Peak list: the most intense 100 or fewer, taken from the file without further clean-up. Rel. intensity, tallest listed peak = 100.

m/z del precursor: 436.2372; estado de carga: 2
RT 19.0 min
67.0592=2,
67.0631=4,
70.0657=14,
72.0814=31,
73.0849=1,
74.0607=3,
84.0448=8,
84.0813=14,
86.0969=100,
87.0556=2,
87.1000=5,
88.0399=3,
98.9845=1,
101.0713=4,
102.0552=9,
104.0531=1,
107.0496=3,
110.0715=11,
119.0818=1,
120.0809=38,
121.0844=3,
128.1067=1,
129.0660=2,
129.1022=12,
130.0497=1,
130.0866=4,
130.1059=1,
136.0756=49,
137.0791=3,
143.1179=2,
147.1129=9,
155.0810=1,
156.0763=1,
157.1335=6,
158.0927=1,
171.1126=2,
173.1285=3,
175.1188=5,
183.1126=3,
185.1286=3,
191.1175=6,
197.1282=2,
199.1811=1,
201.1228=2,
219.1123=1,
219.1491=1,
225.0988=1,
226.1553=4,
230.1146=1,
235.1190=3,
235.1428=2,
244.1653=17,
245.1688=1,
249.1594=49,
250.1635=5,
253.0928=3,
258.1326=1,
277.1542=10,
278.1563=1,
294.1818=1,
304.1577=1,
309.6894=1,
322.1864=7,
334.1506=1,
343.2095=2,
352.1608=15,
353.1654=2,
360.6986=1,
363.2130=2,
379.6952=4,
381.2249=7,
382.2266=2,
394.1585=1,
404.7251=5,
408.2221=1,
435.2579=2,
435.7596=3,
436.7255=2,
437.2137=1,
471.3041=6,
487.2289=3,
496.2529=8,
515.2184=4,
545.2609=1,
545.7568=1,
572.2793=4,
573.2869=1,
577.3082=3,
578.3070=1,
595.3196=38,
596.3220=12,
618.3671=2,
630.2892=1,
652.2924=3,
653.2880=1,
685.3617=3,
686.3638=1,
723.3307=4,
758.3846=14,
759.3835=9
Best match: LYVDHPK
Est. probability: 99%
Modified residues: none
Molecular formula: C41H62N10O11
Precursor mass error: -0.1 ppm
Matched intensity: 71%
Bonds covered: 6 of 6
Taxon: Nezara viridula
Precursor neutral mass: 870.460 Da
Residues whose order the peaks leave open: none
Annotation: imm P 70.0657, imm V 72.0814, imm V M+1 73.0849, imm K-NH3 84.0813, imm L/I 86.0969, imm L/I M+1 87.1000, imm D 88.0399, imm H 110.0715, y1-H2O 129.1022, y1-NH3 130.0866, y1-H2O M+1 130.1059, imm Y 136.0756, imm Y M+1 137.0791, y1 147.1129, internal DH-CO 225.0988, y2-H2O 226.1553, internal HP 235.1190, y2 244.1653, y2 M+1 245.1688, a2 249.1594, a2 M+1 250.1635, internal DH 253.0928, b2 277.1542, b2 M+1 278.1563, internal VDH 352.1608, internal VDH M+1 353.1654, y3-H2O 363.2130, y6²⁺ 379.6952, y3 381.2249, y3 M+1 382.2266, y4 496.2529, y5-H2O 577.3082, y5-H2O M+1 578.3070, y5 595.3196, y5 M+1 596.3220, y6 758.3846, y6 M+1 759.3835

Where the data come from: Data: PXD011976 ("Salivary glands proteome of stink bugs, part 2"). The sample was taken from Nezara viridula. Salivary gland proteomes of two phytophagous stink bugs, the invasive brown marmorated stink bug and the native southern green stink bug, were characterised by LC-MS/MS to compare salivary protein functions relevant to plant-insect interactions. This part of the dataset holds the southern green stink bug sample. The sample: material: salivary glands; sex and stage: mature female; extract: soluble protein extract, trypsin digest. The enzyme used for digestion was trypsin. Instrument for these spectra: Q Exactive Plus.